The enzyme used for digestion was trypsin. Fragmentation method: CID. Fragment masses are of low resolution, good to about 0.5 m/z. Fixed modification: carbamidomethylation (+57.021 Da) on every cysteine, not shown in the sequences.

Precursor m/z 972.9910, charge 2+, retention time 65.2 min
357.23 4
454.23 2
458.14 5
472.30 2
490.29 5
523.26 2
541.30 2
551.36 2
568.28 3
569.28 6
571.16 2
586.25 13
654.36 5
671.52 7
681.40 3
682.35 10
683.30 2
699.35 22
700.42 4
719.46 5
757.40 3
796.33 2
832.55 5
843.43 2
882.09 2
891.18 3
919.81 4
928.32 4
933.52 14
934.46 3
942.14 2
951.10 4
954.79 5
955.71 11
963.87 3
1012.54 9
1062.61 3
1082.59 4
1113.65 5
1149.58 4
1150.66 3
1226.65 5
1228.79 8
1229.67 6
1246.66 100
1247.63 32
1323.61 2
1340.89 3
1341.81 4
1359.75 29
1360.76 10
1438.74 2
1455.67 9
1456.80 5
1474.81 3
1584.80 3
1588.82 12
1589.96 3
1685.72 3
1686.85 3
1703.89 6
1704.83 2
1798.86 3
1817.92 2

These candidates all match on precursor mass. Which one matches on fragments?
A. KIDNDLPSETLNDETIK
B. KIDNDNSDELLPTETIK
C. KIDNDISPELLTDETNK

A fits best. Ion matches (b and y): 24 for A, 14 for B and 12 for C.

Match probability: 99%
Matched peaks:
b3 357.23
b4-NH3 454.23
y4-H2O 472.30
y4 490.29
b5-H2O 568.28
b5-NH3 569.28
b5 586.25
b6-H2O 681.40
b6-NH3 682.35
b6-NH3 iso1 683.30
b6 699.35
b6 iso1 700.42
y6 719.46
y7 832.55
y8 933.52
y8 iso1 934.46
b9 1012.54
y9 1062.61
b10 1113.65
y10 1149.58
y10 iso1 1150.66
b11 1226.65
y11-H2O 1228.79
y11 1246.66
y11 iso1 1247.63
b12-NH3 1323.61
y12-H2O 1341.81
y12 1359.75
y12 iso1 1360.76
b13-NH3 1438.74
b13 1455.67
y13 1474.81
b14 1584.80
y14 1588.82
y14 iso1 1589.96
y15-NH3 1686.85
y15 1703.89
y15 iso1 1704.83